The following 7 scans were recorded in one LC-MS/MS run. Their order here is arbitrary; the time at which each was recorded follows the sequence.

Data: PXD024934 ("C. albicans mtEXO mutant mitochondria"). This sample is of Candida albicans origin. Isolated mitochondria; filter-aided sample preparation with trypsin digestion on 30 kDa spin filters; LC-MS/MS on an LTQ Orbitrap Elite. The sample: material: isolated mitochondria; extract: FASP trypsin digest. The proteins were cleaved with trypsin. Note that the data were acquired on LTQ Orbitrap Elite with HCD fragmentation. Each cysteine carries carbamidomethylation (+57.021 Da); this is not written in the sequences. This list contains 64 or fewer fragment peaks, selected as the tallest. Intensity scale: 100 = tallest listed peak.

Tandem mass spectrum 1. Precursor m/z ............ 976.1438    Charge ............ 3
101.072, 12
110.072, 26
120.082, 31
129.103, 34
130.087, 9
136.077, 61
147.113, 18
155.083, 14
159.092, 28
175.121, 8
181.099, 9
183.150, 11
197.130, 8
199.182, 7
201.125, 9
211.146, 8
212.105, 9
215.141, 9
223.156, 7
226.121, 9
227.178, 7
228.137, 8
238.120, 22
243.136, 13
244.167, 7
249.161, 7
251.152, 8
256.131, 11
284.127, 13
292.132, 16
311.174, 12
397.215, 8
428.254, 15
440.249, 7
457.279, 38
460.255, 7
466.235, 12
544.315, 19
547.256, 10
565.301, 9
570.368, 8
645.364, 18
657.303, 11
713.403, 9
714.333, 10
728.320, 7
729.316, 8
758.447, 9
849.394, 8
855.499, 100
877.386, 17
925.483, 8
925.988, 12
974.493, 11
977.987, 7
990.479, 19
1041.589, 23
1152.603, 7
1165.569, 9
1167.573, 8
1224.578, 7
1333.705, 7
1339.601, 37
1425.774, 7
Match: YLNEHGYIFSDPGTYQWPLTSPNVK
Match probability: 0.99
Peak identities:
101.072, 12 (Q immonium)
110.072, 26 (H immonium)
120.082, 31 (F immonium)
129.103, 34 (y1-H2O)
130.087, 9 (y1-NH3)
136.077, 61 (Y immonium)
147.113, 18 (y1)
155.083, 14 (int. PG)
159.092, 28 (W immonium)
175.121, 8 (?)
181.099, 9 (?)
183.150, 11 (int. PL-CO)
197.130, 8 (int. LT-H2O)
199.182, 7 (?)
201.125, 9 (?)
211.146, 8 (int. PL)
212.105, 9 (int. PN)
215.141, 9 (int. LT)
223.156, 7 (?)
226.121, 9 (?)
227.178, 7 (?)
228.137, 8 (int. LN)
238.120, 22 (int. PGT-H2O)
243.136, 13 (?)
244.167, 7 (?)
249.161, 7 (a2)
251.152, 8 (?)
256.131, 11 (int. PGT)
284.127, 13 (?)
292.132, 16 (int. YQ)
311.174, 12 (int. PNV)
397.215, 8 (?)
428.254, 15 (y8²⁺)
440.249, 7 (y4-NH3)
457.279, 38 (y4)
460.255, 7 (?)
466.235, 12 (?)
544.315, 19 (y5)
547.256, 10 (int. PGTYQ)
565.301, 9 (?)
570.368, 8 (?)
645.364, 18 (y6)
657.303, 11 (b5)
713.403, 9 (?)
714.333, 10 (b6)
728.320, 7 (?)
729.316, 8 (?)
758.447, 9 (y7)
849.394, 8 (a7)
855.499, 100 (y8)
877.386, 17 (b7)
925.483, 8 (?)
925.988, 12 (?)
974.493, 11 (?)
977.987, 7 (?)
990.479, 19 (b8)
1041.589, 23 (y9)
1152.603, 7 (y10-NH3)
1165.569, 9 (?)
1167.573, 8 (?)
1224.578, 7 (b10)
1333.705, 7 (?)
1339.601, 37 (b11)
1425.774, 7 (?)
RT: 129.2 min

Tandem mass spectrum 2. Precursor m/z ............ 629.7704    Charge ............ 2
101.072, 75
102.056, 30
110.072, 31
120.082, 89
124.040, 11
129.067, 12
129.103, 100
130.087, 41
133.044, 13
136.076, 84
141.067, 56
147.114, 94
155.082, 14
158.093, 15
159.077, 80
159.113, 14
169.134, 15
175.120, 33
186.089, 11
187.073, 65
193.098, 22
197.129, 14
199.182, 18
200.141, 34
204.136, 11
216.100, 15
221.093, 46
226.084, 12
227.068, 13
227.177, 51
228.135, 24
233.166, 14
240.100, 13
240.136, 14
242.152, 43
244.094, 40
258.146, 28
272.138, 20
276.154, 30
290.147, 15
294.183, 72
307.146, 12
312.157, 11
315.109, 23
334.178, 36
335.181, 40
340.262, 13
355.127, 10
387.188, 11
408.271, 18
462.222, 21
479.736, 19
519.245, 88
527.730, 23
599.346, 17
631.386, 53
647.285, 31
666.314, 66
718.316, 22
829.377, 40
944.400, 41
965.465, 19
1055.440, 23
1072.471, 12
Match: GEQDYFGGEEK
Match probability: 0.99
Peak identities:
101.072, 75 (Q immonium)
102.056, 30 (E immonium)
110.072, 31 (?)
120.082, 89 (F immonium)
124.040, 11 (?)
129.067, 12 (?)
129.103, 100 (y1-H2O)
130.087, 41 (y1-NH3)
133.044, 13 (?)
136.076, 84 (Y immonium)
141.067, 56 (?)
147.114, 94 (y1)
155.082, 14 (?)
158.093, 15 (?)
159.077, 80 (a2)
159.113, 14 (?)
169.134, 15 (?)
175.120, 33 (?)
186.089, 11 (?)
187.073, 65 (b2)
193.098, 22 (?)
197.129, 14 (?)
199.182, 18 (?)
200.141, 34 (?)
204.136, 11 (?)
216.100, 15 (int. QD-CO)
221.093, 46 (?)
226.084, 12 (?)
227.068, 13 (?)
227.177, 51 (?)
228.135, 24 (?)
233.166, 14 (?)
240.100, 13 (?)
240.136, 14 (?)
242.152, 43 (?)
244.094, 40 (int. QD)
258.146, 28 (y2-H2O)
272.138, 20 (?)
276.154, 30 (y2)
290.147, 15 (?)
294.183, 72 (?)
307.146, 12 (?)
312.157, 11 (?)
315.109, 23 (?)
334.178, 36 (?)
335.181, 40 (?)
340.262, 13 (?)
355.127, 10 (?)
387.188, 11 (y3-H2O)
408.271, 18 (?)
462.222, 21 (y4)
479.736, 19 (?)
519.245, 88 (y5)
527.730, 23 (y9-H2O²⁺)
599.346, 17 (?)
631.386, 53 (?)
647.285, 31 (?)
666.314, 66 (y6)
718.316, 22 (?)
829.377, 40 (y7)
944.400, 41 (y8)
965.465, 19 (?)
1055.440, 23 (y9-NH3)
1072.471, 12 (y9)
RT: 45.7 min

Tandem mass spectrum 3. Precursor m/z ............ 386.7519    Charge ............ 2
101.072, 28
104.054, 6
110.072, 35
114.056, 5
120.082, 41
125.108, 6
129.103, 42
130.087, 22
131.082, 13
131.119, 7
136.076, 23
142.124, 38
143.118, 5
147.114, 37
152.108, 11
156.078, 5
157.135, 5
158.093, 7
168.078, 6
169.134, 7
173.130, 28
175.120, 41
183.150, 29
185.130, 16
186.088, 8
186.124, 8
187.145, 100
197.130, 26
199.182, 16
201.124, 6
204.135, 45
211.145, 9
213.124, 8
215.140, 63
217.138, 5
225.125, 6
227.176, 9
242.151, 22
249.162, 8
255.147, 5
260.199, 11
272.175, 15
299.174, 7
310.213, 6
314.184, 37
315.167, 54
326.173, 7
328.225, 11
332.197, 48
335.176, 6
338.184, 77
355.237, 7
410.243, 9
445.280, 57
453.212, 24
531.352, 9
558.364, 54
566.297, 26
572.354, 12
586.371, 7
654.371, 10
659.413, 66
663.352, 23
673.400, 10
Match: ITLLQGK
Match probability: 0.99
Peak identities:
101.072, 28 (Q immonium)
104.054, 6 (?)
110.072, 35 (?)
114.056, 5 (?)
120.082, 41 (?)
125.108, 6 (?)
129.103, 42 (y1-H2O)
130.087, 22 (y1-NH3)
131.082, 13 (?)
131.119, 7 (?)
136.076, 23 (?)
142.124, 38 (?)
143.118, 5 (?)
147.114, 37 (y1)
152.108, 11 (?)
156.078, 5 (?)
157.135, 5 (?)
158.093, 7 (int. QG-CO)
168.078, 6 (?)
169.134, 7 (?)
173.130, 28 (?)
175.120, 41 (?)
183.150, 29 (?)
185.130, 16 (?)
186.088, 8 (int. QG)
186.124, 8 (y2-H2O)
187.145, 100 (a2)
197.130, 26 (b2-H2O)
199.182, 16 (int. LL-CO)
201.124, 6 (?)
204.135, 45 (y2)
211.145, 9 (?)
213.124, 8 (?)
215.140, 63 (b2)
217.138, 5 (?)
225.125, 6 (?)
227.176, 9 (int. LL)
242.151, 22 (int. LQ)
249.162, 8 (?)
255.147, 5 (?)
260.199, 11 (?)
272.175, 15 (?)
299.174, 7 (int. LQG)
310.213, 6 (b3-H2O)
314.184, 37 (y3-H2O)
315.167, 54 (y3-NH3)
326.173, 7 (?)
328.225, 11 (b3)
332.197, 48 (y3)
335.176, 6 (?)
338.184, 77 (?)
355.237, 7 (int. LLQ)
410.243, 9 (?)
445.280, 57 (y4)
453.212, 24 (?)
531.352, 9 (?)
558.364, 54 (y5)
566.297, 26 (?)
572.354, 12 (?)
586.371, 7 (?)
654.371, 10 (?)
659.413, 66 (y6)
663.352, 23 (?)
673.400, 10 (?)
RT: 48.3 min

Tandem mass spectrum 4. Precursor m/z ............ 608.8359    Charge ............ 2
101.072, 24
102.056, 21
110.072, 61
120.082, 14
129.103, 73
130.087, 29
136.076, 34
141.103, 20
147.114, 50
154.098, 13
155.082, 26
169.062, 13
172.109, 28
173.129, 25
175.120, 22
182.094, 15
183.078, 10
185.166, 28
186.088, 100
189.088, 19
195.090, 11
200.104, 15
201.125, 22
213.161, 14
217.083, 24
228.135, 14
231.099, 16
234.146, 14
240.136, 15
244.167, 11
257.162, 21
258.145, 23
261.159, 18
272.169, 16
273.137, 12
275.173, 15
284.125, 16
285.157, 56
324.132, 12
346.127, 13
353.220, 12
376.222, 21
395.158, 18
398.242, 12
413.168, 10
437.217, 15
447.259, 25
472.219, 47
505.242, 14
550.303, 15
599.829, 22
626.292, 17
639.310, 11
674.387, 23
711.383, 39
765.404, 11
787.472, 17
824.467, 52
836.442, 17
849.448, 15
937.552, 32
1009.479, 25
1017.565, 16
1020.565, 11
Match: QATELNIATQK
Match probability: 0.99
Peak identities:
101.072, 24 (a1)
102.056, 21 (E immonium)
110.072, 61 (?)
120.082, 14 (?)
129.103, 73 (y1-H2O)
130.087, 29 (y1-NH3)
136.076, 34 (?)
141.103, 20 (?)
147.114, 50 (y1)
154.098, 13 (?)
155.082, 26 (?)
169.062, 13 (?)
172.109, 28 (a2)
173.129, 25 (?)
175.120, 22 (?)
182.094, 15 (b2-H2O)
183.078, 10 (b2-NH3)
185.166, 28 (?)
186.088, 100 (?)
189.088, 19 (?)
195.090, 11 (?)
200.104, 15 (b2)
201.125, 22 (?)
213.161, 14 (?)
217.083, 24 (?)
228.135, 14 (?)
231.099, 16 (?)
234.146, 14 (?)
240.136, 15 (?)
244.167, 11 (?)
257.162, 21 (y2-H2O)
258.145, 23 (y2-NH3)
261.159, 18 (?)
272.169, 16 (?)
273.137, 12 (?)
275.173, 15 (y2)
284.125, 16 (b3-NH3)
285.157, 56 (?)
324.132, 12 (?)
346.127, 13 (?)
353.220, 12 (?)
376.222, 21 (y3)
395.158, 18 (?)
398.242, 12 (?)
413.168, 10 (b4-NH3)
437.217, 15 (?)
447.259, 25 (y4)
472.219, 47 (?)
505.242, 14 (?)
550.303, 15 (?)
599.829, 22 (prec-H2O²⁺)
626.292, 17 (?)
639.310, 11 (b6-H2O)
674.387, 23 (y6)
711.383, 39 (?)
765.404, 11 (?)
787.472, 17 (y7)
824.467, 52 (?)
836.442, 17 (?)
849.448, 15 (?)
937.552, 32 (?)
1009.479, 25 (?)
1017.565, 16 (y9)
1020.565, 11 (?)
RT: 43.6 min

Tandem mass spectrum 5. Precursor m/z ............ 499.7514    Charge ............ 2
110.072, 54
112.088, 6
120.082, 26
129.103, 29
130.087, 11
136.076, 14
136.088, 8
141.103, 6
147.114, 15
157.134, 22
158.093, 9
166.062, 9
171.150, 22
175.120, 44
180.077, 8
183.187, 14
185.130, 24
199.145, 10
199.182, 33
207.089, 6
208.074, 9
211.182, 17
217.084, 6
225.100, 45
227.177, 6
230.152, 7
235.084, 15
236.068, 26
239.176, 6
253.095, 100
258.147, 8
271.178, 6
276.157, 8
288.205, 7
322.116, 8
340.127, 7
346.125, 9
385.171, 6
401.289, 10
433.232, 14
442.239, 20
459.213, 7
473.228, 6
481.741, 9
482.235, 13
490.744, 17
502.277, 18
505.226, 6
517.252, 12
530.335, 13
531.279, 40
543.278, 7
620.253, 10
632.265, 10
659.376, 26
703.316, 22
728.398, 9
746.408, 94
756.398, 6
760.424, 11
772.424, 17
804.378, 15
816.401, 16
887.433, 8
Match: DHSEELIR
Match probability: 0.99
Peak identities:
110.072, 54 (H immonium)
112.088, 6 (R-NH3 immonium)
120.082, 26 (?)
129.103, 29 (?)
130.087, 11 (?)
136.076, 14 (?)
136.088, 8 (?)
141.103, 6 (?)
147.114, 15 (?)
157.134, 22 (?)
158.093, 9 (y1-NH3)
166.062, 9 (?)
171.150, 22 (?)
175.120, 44 (y1)
180.077, 8 (?)
183.187, 14 (?)
185.130, 24 (?)
199.145, 10 (?)
199.182, 33 (int. LI-CO)
207.089, 6 (?)
208.074, 9 (?)
211.182, 17 (?)
217.084, 6 (int. SE)
225.100, 45 (a2)
227.177, 6 (int. LI)
230.152, 7 (?)
235.084, 15 (?)
236.068, 26 (?)
239.176, 6 (?)
253.095, 100 (b2)
258.147, 8 (?)
271.178, 6 (y2-NH3)
276.157, 8 (?)
288.205, 7 (y2)
322.116, 8 (b3-H2O)
340.127, 7 (b3)
346.125, 9 (int. SEE)
385.171, 6 (?)
401.289, 10 (y3)
433.232, 14 (y7-H2O²⁺)
442.239, 20 (y7²⁺)
459.213, 7 (int. SEEL)
473.228, 6 (?)
481.741, 9 (?)
482.235, 13 (?)
490.744, 17 (prec-H2O²⁺)
502.277, 18 (?)
505.226, 6 (?)
517.252, 12 (?)
530.335, 13 (y4)
531.279, 40 (?)
543.278, 7 (?)
620.253, 10 (?)
632.265, 10 (?)
659.376, 26 (y5)
703.316, 22 (?)
728.398, 9 (y6-H2O)
746.408, 94 (y6)
756.398, 6 (?)
760.424, 11 (?)
772.424, 17 (?)
804.378, 15 (?)
816.401, 16 (?)
887.433, 8 (?)
RT: 29.3 min

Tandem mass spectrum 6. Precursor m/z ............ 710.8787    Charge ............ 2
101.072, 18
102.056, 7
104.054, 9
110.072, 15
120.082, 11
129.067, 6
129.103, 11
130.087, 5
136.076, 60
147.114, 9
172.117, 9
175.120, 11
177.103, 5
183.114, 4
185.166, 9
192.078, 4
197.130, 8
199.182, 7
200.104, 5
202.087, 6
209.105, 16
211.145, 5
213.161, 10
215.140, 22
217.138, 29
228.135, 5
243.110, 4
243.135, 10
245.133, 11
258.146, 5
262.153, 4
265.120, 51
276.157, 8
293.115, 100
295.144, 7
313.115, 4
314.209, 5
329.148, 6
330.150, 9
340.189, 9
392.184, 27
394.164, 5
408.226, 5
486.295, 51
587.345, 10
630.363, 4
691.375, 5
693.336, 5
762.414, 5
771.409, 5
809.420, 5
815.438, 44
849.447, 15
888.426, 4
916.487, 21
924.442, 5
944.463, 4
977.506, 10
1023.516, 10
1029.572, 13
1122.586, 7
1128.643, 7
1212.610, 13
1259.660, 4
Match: YEVLTPMTPLEK
Match probability: 0.99
Peak identities:
101.072, 18 (?)
102.056, 7 (E immonium)
104.054, 9 (M immonium)
110.072, 15 (?)
120.082, 11 (?)
129.067, 6 (?)
129.103, 11 (y1-H2O)
130.087, 5 (y1-NH3)
136.076, 60 (Y immonium)
147.114, 9 (y1)
172.117, 9 (?)
175.120, 11 (?)
177.103, 5 (?)
183.114, 4 (?)
185.166, 9 (int. VL-CO)
192.078, 4 (?)
197.130, 8 (int. LT-H2O)
199.182, 7 (?)
200.104, 5 (?)
202.087, 6 (?)
209.105, 16 (?)
211.145, 5 (int. PL)
213.161, 10 (int. VL)
215.140, 22 (int. LT)
217.138, 29 (?)
228.135, 5 (?)
243.110, 4 (?)
243.135, 10 (int. LE)
245.133, 11 (?)
258.146, 5 (y2-H2O)
262.153, 4 (?)
265.120, 51 (a2)
276.157, 8 (y2)
293.115, 100 (b2)
295.144, 7 (?)
313.115, 4 (?)
314.209, 5 (int. VLT)
329.148, 6 (?)
330.150, 9 (int. TPM)
340.189, 9 (int. PLE)
392.184, 27 (b3)
394.164, 5 (?)
408.226, 5 (y7²⁺)
486.295, 51 (y4)
587.345, 10 (y5)
630.363, 4 (?)
691.375, 5 (?)
693.336, 5 (?)
762.414, 5 (?)
771.409, 5 (?)
809.420, 5 (?)
815.438, 44 (y7)
849.447, 15 (?)
888.426, 4 (?)
916.487, 21 (y8)
924.442, 5 (?)
944.463, 4 (?)
977.506, 10 (?)
1023.516, 10 (?)
1029.572, 13 (y9)
1122.586, 7 (?)
1128.643, 7 (y10)
1212.610, 13 (?)
1259.660, 4 (?)
Likely co-fragmented peptide: AGAELQSATSAAVSR (2+), giving b2 129.067, y1 175.120, b3 200.104, y2 262.153, b4 329.148, y7 691.375, y8 762.414, y9 849.447, y10 977.506
RT: 95.5 min

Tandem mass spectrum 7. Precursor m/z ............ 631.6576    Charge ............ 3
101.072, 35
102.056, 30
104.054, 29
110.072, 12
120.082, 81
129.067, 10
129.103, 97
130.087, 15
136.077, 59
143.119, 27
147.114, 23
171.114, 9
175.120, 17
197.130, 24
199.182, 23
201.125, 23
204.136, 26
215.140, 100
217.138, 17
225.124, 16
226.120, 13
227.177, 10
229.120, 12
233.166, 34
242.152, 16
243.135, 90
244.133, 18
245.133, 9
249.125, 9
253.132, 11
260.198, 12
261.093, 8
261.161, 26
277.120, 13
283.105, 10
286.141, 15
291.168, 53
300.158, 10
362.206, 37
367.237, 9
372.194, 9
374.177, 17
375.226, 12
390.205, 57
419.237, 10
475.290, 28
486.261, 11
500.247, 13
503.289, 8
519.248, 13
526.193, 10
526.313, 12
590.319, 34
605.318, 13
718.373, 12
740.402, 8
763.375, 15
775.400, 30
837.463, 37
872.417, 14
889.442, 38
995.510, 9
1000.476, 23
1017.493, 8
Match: LEFLEMLQNGQDLASGK
Match probability: 0.99
Peak identities:
101.072, 35 (Q immonium)
102.056, 30 (E immonium)
104.054, 29 (M immonium)
110.072, 12 (?)
120.082, 81 (F immonium)
129.067, 10 (?)
129.103, 97 (y1-H2O)
130.087, 15 (y1-NH3)
136.077, 59 (?)
143.119, 27 (?)
147.114, 23 (y1)
171.114, 9 (?)
175.120, 17 (?)
197.130, 24 (?)
199.182, 23 (?)
201.125, 23 (int. DL-CO)
204.136, 26 (y2)
215.140, 100 (a2)
217.138, 17 (int. ML-CO)
225.124, 16 (b2-H2O)
226.120, 13 (?)
227.177, 10 (?)
229.120, 12 (int. DL)
233.166, 34 (int. FL-CO)
242.152, 16 (int. LQ)
243.135, 90 (b2)
244.133, 18 (?)
245.133, 9 (int. ML)
249.125, 9 (int. EF-CO)
253.132, 11 (?)
260.198, 12 (?)
261.093, 8 (int. EM)
261.161, 26 (int. FL)
277.120, 13 (int. EF)
283.105, 10 (?)
286.141, 15 (?)
291.168, 53 (y3)
300.158, 10 (int. DLA)
362.206, 37 (y4)
367.237, 9 (?)
372.194, 9 (b3-H2O)
374.177, 17 (int. LEM)
375.226, 12 (?)
390.205, 57 (b3)
419.237, 10 (?)
475.290, 28 (y5)
486.261, 11 (?)
500.247, 13 (y10-H2O²⁺)
503.289, 8 (b4)
519.248, 13 (int. EFLE)
526.193, 10 (?)
526.313, 12 (?)
590.319, 34 (y6)
605.318, 13 (?)
718.373, 12 (y7)
740.402, 8 (?)
763.375, 15 (b6)
775.400, 30 (y8)
837.463, 37 (?)
872.417, 14 (y9-NH3)
889.442, 38 (y9)
995.510, 9 (?)
1000.476, 23 (y10-NH3)
1017.493, 8 (y10)
RT: 144.7 min